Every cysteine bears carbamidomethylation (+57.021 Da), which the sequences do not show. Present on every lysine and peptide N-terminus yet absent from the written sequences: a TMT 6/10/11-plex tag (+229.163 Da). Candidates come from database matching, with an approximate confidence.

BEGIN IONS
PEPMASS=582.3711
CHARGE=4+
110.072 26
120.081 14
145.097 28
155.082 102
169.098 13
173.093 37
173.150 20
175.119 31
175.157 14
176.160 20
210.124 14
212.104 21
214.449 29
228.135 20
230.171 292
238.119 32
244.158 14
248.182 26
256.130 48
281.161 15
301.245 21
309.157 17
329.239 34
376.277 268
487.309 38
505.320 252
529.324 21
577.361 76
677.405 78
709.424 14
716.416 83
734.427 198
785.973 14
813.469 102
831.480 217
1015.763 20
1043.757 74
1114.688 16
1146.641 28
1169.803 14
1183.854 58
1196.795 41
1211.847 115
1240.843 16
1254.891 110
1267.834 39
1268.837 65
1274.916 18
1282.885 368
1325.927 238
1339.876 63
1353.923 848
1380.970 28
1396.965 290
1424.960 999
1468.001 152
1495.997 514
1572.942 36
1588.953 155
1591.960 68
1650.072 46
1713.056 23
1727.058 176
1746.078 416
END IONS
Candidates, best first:
1. VKKPAAAAAPGTAEK - 99%
Chemical formula: C94[13C]16H188N22[15N]4O27; Theoretical neutral mass: 2325.4555 Da; Bond coverage: 11 of 14
Labelled peaks:
1424.960  b8
1353.923  b7
1495.997  b9
1282.885  b6
230.171  intact tag
1396.965  a8
376.277  y1
505.320  y2
1325.927  a7
831.480  y6
734.427  y5
1468.001  a9
1211.847  b5
1254.891  a6
813.469  y6-18
155.082  int. PG
716.416  y5-18
677.405  y4
1043.757  b3
1183.854  a5
256.130  int. PGT
1650.072  b11
487.309  y2-18
173.093  int. TA
329.239  b1
238.119  int. PGT-18
145.097  int. TA-28
301.245  a1
1015.763  a3
244.158  y2-18^2
169.098  int. PA

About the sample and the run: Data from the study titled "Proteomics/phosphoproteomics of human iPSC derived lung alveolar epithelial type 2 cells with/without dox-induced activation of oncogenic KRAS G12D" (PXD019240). The origin of the sample is Homo sapiens. Sample conditions: strain: iPSC line with NKX2-1 GFP and SFTPC tdTomato reporters; material: iPSC-derived alveolar epithelial type 2 cells; genotype: doxycycline-inducible KRAS G12D in AAVS1; extract: whole proteome; tmt mix: doxycycline vs vehicle. Digested with trypsin. MS used: Q Exactive HF-X. Fragments with a clear isotope pattern were recalculated as singly charged ions.